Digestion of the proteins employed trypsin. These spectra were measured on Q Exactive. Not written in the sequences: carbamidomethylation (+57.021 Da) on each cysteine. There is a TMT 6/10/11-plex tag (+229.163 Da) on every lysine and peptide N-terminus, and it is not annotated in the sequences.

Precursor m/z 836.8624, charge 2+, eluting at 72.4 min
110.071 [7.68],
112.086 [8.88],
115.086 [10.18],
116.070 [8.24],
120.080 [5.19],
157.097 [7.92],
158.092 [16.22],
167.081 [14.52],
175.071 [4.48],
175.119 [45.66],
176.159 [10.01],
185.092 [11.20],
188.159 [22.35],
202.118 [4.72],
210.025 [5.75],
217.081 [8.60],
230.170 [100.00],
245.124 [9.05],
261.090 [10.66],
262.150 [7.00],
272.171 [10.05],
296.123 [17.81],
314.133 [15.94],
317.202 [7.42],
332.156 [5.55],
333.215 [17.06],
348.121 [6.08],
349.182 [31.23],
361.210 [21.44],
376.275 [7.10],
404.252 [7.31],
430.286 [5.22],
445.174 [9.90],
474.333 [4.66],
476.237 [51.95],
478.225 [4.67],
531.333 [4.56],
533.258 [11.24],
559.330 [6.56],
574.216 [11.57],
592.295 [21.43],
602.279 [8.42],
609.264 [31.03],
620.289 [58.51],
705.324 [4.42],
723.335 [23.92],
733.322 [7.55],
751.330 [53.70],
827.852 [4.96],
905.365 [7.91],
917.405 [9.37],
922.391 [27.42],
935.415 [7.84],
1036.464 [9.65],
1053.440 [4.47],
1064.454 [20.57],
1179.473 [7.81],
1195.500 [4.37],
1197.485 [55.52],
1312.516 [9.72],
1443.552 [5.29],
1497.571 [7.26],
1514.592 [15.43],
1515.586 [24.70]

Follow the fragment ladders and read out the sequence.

Precursor neutral mass is 1671.710 Da (m/z 836.8624, charge state 2+).

Starting from water plus a proton (19.018), the y series reads from the C-terminus:
y1 175.119: +156.101 = R
y2 262.150: +87.031 = S
y3 349.182: +87.032 = S
y4 478.225: +129.043 = E
y5 609.264: +131.039 = M
y? 922.391: +313.127 = residues left unassigned
y? 1053.440: +131.049 = M
y? 1197.485: +144.045 = perhaps G + S (order unknown)
y? 1312.516: +115.031 = D
From the last y ion to the intact peptide (MH+): 360.20 = M with the terminal +229.16

b series, read from the N-terminus, starting from a proton (1.007):
b1 361.210: +360.203 = M with the terminal +229.16
b2 476.237: +115.027 = D
b3 533.258: +57.021 = G
b4 620.289: +87.031 = S
b5 751.330: +131.041 = M
b7 935.415: +184.085 = perhaps P + S (order unknown)
b8 1064.454: +129.039 = E
b9 1195.500: +131.046 = M

These singly charged ions give only part of the sequence: MDGSM[184.085]EMESSR.

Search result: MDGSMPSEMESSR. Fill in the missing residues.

PS weighs 184.085, for the gap of 184.085.
The peptide's calculated mass is 1671.711 Da.

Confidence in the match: almost certain, 99%
Interpreted peaks: 112.09 imm R-NH3; 157.10 int. PS-CO; 158.09 y1-NH3; 167.08 int. PS-H2O; 175.07 int. SS; 175.12 y1; 185.09 int. PS; 217.08 int. SE; 230.17 intact tag; 245.12 y2-NH3; 261.09 int. EM; 262.15 y2; 296.12 int. PSE-H2O; 314.13 int. PSE; 332.16 y3-NH3; 333.22 a1; 348.12 int. SEM; 349.18 y3; 361.21 b1; 445.17 int. MPSE; 476.24 b2; 478.23 y4; 533.26 b3; 574.22 int. PSEME; 592.30 a4; 602.28 b4-H2O; 609.26 y5; 620.29 b4; 723.34 a5; 733.32 b5-H2O; 751.33 b5; 827.85 p-H2O 2+; 905.37 y8-NH3; 917.41 b7-H2O; 922.39 y8; 935.42 b7; 1036.46 a8; 1053.44 y9; 1064.45 b8; 1179.47 y11-H2O; 1195.50 b9; 1197.49 y11; 1312.52 y12